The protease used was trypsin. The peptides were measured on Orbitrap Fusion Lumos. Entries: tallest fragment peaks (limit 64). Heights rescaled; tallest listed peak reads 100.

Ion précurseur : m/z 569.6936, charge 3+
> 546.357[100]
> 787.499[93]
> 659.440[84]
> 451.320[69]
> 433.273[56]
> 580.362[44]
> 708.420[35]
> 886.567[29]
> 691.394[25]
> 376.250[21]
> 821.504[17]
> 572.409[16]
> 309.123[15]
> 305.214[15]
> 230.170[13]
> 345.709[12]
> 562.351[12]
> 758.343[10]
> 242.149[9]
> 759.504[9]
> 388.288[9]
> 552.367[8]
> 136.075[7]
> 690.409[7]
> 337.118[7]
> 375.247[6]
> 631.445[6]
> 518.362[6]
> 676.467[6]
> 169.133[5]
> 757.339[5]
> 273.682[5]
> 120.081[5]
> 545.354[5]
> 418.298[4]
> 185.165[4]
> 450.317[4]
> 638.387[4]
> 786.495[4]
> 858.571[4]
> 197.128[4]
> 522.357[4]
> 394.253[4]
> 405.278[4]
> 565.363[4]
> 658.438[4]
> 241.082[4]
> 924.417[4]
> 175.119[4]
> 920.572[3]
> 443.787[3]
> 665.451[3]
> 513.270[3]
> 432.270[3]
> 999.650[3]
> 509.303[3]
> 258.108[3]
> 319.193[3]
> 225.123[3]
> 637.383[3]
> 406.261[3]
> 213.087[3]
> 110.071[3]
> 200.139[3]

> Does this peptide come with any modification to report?
Yes, the peptide bears a TMTpro tag on the N-terminus and a TMTpro tag on K9.

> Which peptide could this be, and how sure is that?
[TMTpro]-QLLQVIQEK[TMTpro], very high, 99%

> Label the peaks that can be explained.
242.149	LQ internal
258.108	QE internal
305.214	tag ion
345.709	y3-H2O++
405.278	a1
433.273	b1
451.320	y1
518.362	a2
546.357	b2
562.351	y2-H2O
580.362	y2
631.445	a3
659.440	b3
690.409	y3-H2O
691.394	y3-NH3
708.420	y3
759.504	a4
787.499	b4
821.504	y4
858.571	a5
886.567	b5
920.572	y5
999.650	b6

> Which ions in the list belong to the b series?
b1, b2, b3, b4, b5 and b6.

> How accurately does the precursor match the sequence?
m/z (calc) = 569.6935; error = +0.1 ppm.

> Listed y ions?
y1, y2, y3, y4 and y5.